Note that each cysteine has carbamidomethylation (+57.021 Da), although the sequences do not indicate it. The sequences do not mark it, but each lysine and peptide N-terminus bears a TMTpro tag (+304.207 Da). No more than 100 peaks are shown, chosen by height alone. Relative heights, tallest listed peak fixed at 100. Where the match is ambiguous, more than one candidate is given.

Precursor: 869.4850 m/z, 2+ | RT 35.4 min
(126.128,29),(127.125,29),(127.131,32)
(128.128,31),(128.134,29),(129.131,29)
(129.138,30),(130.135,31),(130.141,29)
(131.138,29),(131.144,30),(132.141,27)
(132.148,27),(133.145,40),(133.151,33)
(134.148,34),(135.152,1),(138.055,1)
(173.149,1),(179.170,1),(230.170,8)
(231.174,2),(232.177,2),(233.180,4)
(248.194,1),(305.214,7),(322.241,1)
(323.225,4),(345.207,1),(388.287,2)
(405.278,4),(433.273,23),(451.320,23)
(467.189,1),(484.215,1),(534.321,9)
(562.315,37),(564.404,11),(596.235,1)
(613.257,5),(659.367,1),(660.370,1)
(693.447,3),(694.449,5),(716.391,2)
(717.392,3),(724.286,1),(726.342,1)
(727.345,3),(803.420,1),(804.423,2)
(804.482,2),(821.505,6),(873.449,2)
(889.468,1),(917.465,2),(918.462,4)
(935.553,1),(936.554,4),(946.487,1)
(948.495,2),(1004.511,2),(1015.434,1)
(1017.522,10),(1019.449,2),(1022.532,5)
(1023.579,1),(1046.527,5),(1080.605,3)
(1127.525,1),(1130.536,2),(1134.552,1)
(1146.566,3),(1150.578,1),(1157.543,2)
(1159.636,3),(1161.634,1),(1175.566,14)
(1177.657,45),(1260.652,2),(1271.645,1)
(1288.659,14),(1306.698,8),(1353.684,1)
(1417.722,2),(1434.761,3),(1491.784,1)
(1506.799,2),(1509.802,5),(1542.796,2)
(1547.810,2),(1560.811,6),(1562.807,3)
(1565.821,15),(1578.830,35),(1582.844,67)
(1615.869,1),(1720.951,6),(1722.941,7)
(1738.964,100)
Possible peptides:
  QEPGSNQEIK (99%)
Modified residues: only the fixed ones
Molecular formula: C62[13C]14H126N16[15N]4O25
Precursor error: +0.0 ppm
Matched intensity: 60%
Backbone bonds with an ion: 9 of 9
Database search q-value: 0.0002
From protein: Phospholipid hydroperoxide glutathione peroxidase (Gpx4, P36970)
Organism: Rattus norvegicus
Residues whose order the peaks leave open: none
Peak assignments:
126.128: reporter
127.125: reporter
127.131: reporter
128.128: reporter
128.134: reporter
129.131: reporter
129.138: reporter
130.135: reporter
130.141: reporter
131.138: reporter
131.144: reporter
132.141: reporter
132.148: reporter
133.145: reporter
133.151: reporter
134.148: reporter
135.152: reporter
305.214: whole tag
405.278: a1
433.273: b1
451.320: y1
484.215: int PGSNQ
534.321: a2
562.315: b2
564.404: y2
613.257: int PGSNQE
659.367: b3
693.447: y3
716.391: b4
803.420: b5
804.482: y4-NH3
821.505: y4
889.468: a6
917.465: b6
935.553: y5
1157.543: b8-NH3
1159.636: y8-NH3
1288.659: y9-NH3

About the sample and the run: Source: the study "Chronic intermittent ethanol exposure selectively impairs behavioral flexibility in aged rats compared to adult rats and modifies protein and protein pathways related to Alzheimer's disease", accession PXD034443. Sample: Rattus norvegicus. The sample: material: hippocampus; time: young adult (8 weeks old at start); tmt mix: ethanol gavage and water gavage rats; fraction: 16. Digestion protease: trypsin. Instrument | Q Exactive HF.